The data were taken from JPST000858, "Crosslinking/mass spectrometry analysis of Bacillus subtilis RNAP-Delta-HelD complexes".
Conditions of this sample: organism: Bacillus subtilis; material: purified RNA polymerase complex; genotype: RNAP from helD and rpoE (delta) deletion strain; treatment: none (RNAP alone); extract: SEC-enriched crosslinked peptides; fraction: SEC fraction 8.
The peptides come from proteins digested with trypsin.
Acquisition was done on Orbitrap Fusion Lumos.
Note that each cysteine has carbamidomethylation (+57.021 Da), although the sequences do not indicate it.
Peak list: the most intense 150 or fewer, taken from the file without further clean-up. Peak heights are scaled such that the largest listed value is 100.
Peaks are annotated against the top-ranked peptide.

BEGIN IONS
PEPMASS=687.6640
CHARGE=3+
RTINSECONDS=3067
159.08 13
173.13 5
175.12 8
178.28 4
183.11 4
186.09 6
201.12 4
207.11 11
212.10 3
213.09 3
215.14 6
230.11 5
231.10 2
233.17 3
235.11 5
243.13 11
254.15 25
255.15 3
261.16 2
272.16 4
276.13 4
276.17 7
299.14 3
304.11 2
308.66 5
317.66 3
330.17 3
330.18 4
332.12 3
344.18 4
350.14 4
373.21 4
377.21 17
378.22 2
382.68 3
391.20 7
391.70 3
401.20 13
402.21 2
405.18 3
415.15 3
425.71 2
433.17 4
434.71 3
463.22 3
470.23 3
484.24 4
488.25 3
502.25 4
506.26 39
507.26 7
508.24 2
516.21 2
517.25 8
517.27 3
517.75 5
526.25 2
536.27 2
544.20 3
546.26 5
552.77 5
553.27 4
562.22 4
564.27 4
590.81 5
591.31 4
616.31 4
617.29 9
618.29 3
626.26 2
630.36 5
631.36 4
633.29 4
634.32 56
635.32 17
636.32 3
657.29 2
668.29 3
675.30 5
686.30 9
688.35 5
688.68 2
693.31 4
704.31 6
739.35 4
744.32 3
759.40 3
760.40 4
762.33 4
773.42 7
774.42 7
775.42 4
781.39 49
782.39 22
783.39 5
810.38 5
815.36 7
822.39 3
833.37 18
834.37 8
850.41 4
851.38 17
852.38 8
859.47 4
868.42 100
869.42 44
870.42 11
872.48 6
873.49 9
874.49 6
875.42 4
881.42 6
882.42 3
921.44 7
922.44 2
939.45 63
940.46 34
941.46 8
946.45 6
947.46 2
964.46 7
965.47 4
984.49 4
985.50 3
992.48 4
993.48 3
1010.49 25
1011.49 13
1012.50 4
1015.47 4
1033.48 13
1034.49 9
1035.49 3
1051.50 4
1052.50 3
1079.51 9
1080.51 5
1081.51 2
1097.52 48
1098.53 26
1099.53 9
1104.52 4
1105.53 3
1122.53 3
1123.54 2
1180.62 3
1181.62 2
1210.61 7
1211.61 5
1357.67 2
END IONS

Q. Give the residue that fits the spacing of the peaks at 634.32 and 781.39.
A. A gap of 147.07 fits phenylalanine (F), residue mass 147.07.

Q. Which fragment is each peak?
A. 175.12 (y1+ +R), 276.17 (y2+ +T), 377.21 (y3+ +T), 506.26 (y4+ +E), 634.32 (y5+ +Q), 317.66 (y5++), 781.39 (y6+ +F), 391.20 (y6++), 868.42 (y7+ +S), 434.71 (y7++), 939.45 (y8+ +A), 470.23 (y8++), 1010.49 (y9+ +A), 1097.52 (y10+ +S), 1210.61 (y11+ +L), 1357.67 (y12+ +F), 159.08 (b2+ +AS), 272.16 (b3+ +L), 401.20 (b4+ +E), 502.25 (b5+ +T), 704.31 (b7+ +DS), 851.38 (b8+ +F), 964.46 (b9+ +L), 1051.50 (b10+ +S), 1122.53 (b11+ +A), 488.25 (y4-H2O+), 616.31 (y5-H2O+), 308.66 (y5-H2O++), 382.68 (y6-NH3++), 850.41 (y7-H2O+), 425.71 (y7-H2O++), 921.44 (y8-H2O+), 992.48 (y9-H2O+), 1079.51 (y10-H2O+), 254.15 (b3-H2O+), 484.24 (b5-H2O+), 833.37 (b8-H2O+), 946.45 (b9-H2O+), 1033.48 (b10-H2O+), 1104.52 (b11-H2O+), 373.21 (a4+), 173.13 (internal SL-CO), 183.11 (internal SL-H2O), 201.12 (internal SL), 207.11 (internal SF-CO), 212.10 (internal SAA-H2O), 213.09 (internal ET-H2O), 215.14 (internal LE-CO), 230.11 (internal SAA), 231.10 (internal ET), 233.17 (internal FL-CO), 235.11 (internal SF), 243.13 (internal LE), 261.16 (internal FL), 276.13 (internal FQ), 304.11 (internal TDS), 330.17 (internal SLE), 332.12 (internal DSF-H2O), 344.18 (internal LET), 350.14 (internal DSF), 405.18 (internal FQE), 463.22 (internal DSFL), 255.15 (b3-H2O+ 13C), 378.22 (y3+ 13C), 391.70 (y6++ 13C), 402.21 (b4+ 13C), 507.26 (y4+ 13C), 635.32 (y5+ 13C), 636.32 (y5+ 13C2), 782.39 (y6+ 13C), 783.39 (y6+ 13C2), 834.37 (b8-H2O+ 13C), 852.38 (b8+ 13C), 869.42 (y7+ 13C), 870.42 (y7+ 13C2), 922.44 (y8-H2O+ 13C), 940.46 (y8+ 13C), 941.46 (y8+ 13C2), 947.46 (b9-H2O+ 13C), 965.47 (b9+ 13C), 993.48 (y9-H2O+ 13C), 1011.49 (y9+ 13C), 1012.50 (y9+ 13C2), 1034.49 (b10-H2O+ 13C), 1035.49 (b10-H2O+ 13C2), 1052.50 (b10+ 13C), 1080.51 (y10-H2O+ 13C), 1081.51 (y10-H2O+ 13C2), 1098.53 (y10+ 13C), 1099.53 (y10+ 13C2), 1105.53 (b11-H2O+ 13C), 1123.54 (b11+ 13C), 1211.61 (y11+ 13C)

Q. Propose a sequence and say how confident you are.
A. ASLETDSFLSAASFQETTR (confidence 99%)

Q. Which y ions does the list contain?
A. y1, y2, y3, y4, y5, y6, y7, y8, y9, y10, y11 and y12.

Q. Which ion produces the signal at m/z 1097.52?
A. m/z 1097.52: y10+, the last 10 residues (SAASFQETTR), charge 1+.

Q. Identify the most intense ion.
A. The peak at m/z 868.42 is y7+: the last 7 residues (SFQETTR), charge 1+.